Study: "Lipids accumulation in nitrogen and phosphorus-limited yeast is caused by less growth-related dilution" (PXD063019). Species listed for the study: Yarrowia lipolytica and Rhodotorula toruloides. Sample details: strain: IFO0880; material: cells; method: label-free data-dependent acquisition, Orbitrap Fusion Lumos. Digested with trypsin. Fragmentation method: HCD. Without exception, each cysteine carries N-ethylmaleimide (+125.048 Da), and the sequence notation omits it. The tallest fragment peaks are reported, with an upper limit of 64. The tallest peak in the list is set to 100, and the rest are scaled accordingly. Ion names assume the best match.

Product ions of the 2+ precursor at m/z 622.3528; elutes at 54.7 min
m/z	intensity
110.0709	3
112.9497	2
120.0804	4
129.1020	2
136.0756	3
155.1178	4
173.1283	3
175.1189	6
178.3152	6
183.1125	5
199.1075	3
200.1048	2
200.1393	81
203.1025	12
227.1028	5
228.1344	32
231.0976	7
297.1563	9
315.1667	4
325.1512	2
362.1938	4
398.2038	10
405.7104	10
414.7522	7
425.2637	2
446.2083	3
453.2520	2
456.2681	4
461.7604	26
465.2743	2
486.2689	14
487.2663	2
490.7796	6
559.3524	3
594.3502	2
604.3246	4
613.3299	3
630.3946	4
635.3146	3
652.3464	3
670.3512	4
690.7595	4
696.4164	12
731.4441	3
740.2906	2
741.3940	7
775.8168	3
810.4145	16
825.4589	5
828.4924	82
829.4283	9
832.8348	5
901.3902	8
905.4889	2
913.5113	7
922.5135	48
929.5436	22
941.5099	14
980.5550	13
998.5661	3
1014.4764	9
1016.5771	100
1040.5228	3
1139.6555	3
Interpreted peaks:
175.1189 → y1+ +R
559.3524 → y5+
630.3946 → y6+ +A
731.4441 → y7+ +T
828.4924 → y8+ +P
414.7522 → y8++
929.5436 → y9+ +T
465.2743 → y9++
1016.5771 → y10+ +S
228.1344 → b2+ +NI
315.1667 → b3+ +S
456.2681 → y9-H2O++
998.5661 → y10-H2O+
297.1563 → b3-H2O+
398.2038 → b4-H2O+
200.1393 → a2+
199.1075 → int(TP)
Leading candidate: NISTPTASLALR 99%
Bonds covered: 7 of 11
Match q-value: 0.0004
Precursor neutral mass: 1242.691 Da